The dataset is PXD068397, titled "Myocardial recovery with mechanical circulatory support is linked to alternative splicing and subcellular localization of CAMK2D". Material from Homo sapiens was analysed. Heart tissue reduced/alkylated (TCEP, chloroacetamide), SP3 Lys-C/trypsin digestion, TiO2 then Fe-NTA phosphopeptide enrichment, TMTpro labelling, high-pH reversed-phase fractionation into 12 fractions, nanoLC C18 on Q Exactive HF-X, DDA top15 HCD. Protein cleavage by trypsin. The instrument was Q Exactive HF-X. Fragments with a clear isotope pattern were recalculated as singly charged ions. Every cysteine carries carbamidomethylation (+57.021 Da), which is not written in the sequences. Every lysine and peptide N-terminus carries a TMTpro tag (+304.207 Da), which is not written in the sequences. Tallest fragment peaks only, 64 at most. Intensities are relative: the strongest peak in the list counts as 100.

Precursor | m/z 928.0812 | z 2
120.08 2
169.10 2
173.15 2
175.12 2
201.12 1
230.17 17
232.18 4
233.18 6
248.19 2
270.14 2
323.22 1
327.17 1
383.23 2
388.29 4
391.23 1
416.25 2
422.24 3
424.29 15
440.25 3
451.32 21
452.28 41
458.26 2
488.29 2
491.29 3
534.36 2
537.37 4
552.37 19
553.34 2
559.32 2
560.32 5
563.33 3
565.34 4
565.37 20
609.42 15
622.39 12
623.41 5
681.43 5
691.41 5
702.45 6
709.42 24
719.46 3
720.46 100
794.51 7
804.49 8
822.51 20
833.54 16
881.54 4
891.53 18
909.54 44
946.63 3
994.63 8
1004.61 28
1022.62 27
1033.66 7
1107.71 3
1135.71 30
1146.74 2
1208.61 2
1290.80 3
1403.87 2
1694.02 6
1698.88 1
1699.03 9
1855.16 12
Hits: {"FLGSLSLLPATK": "very high"}
Modifications: only the fixed ones | Elemental formula: C75[13C]14H149N15[15N]4O22 | Theoretical neutral mass: 1854.1476 Da | Matched intensity: 83% | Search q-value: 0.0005
Peak annotations:
- 451.32: y(1)
- 552.37: y(2)
- 623.41: y(3)
- 720.46: y(4)
- 833.54: y(5)
- 946.63: y(6)
- 1033.66: y(7)
- 1146.74: y(8)
- 1290.80: y(10)
- 1403.87: y(11)
- 702.45: y(11)^2
- 452.28: b(1)
- 565.37: b(2)
- 622.39: b(3)
- 709.42: b(4)
- 822.51: b(5)
- 909.54: b(6)
- 1022.62: b(7)
- 1135.71: b(8)
- 534.36: y(2)-18
- 691.41: b(4)-18
- 804.49: b(5)-18
- 891.53: b(6)-18
- 1004.61: b(7)-18
- 424.29: a(1)
- 537.37: a(2)
- 681.43: a(4)
- 794.51: a(5)
- 881.54: a(6)
- 994.63: a(7)
- 1107.71: a(8)
- 1855.16: p
- 169.10: internal PA
- 201.12: internal SL
- 270.14: internal PAT
- 383.23: internal LPAT
- 120.08: immonium F